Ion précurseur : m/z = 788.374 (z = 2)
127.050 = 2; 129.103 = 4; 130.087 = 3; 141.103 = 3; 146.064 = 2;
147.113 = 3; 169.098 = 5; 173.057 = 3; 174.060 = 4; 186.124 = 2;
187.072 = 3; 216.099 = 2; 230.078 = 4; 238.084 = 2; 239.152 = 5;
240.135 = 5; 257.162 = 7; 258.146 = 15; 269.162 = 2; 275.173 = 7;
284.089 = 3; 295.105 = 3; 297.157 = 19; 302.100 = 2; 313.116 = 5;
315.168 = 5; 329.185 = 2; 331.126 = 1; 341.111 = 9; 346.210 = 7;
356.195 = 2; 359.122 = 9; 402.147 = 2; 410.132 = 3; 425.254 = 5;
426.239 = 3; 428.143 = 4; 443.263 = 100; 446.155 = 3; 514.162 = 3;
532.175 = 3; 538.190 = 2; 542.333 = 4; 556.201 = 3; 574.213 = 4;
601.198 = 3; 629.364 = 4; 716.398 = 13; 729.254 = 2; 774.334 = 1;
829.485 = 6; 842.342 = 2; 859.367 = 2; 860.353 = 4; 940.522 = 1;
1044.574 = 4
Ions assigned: {"147.113": "y1", "275.173": "y2", "346.210": "y3", "443.263": "y4", "542.333": "y5", "629.364": "y6", "716.398": "y7", "829.485": "y8", "1044.574": "y10", "860.353": "b8", "129.103": "y1-H2O", "130.087": "y1-NH3", "257.162": "y2-H2O", "258.146": "y2-NH3", "329.185": "y3-NH3", "425.254": "y4-H2O", "426.239": "y4-NH3", "940.522": "y9-NH3", "842.342": "b8-H2O", "141.103": "internal-PA-CO", "169.098": "internal-PA", "187.072": "internal-GE", "216.099": "internal-SQ", "297.157": "internal-PAQ"}
Top hit: [Carbamyl]-MGNGESQLSSVPAQK
Confidence: 0.90
Alternative assignments: none found
Elemental formula: C63H106N20O25S | Backbone bonds with an ion: 9 of 14 | Taxon: Homo sapiens | Order not shown by the fragments: M1-E5, S6-Q7

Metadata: The sample was sourced from Homo sapiens. Digestion protease: trypsin. The method of fragmentation was HCD.